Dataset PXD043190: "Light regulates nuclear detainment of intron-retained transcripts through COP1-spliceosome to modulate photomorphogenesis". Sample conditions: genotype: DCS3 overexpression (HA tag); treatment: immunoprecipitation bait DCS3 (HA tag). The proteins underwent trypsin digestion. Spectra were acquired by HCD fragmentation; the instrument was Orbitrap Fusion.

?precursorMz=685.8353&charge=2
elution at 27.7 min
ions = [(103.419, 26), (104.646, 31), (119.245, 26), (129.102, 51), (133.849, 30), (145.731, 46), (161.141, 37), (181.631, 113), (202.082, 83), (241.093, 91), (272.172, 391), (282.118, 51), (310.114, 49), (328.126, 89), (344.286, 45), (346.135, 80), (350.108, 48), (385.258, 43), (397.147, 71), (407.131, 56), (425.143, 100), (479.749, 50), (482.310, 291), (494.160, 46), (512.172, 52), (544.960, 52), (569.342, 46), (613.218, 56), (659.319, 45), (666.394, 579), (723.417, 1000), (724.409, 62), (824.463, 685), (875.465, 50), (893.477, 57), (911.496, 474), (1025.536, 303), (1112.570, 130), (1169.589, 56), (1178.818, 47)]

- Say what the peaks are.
  272.172 y2
385.258 y3
482.310 y4
569.342 y5
666.394 y6
723.417 y7
824.463 y8
911.496 y9
1025.536 y10
1112.570 y11
1169.589 y12
202.082 b3
346.135 b5
893.477 y9-H2O
241.093 b4-H2O
328.126 b5-H2O

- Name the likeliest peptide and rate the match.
  GGSGSNSTGPSPLPR
Match probability: 99%
Close rivals: -

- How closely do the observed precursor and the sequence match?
  The m/z should be 685.8366 in theory, so the error is -1.9 ppm.

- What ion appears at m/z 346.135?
  m/z 346.135: b5, the first 5 residues (GGSGS), charge 1+.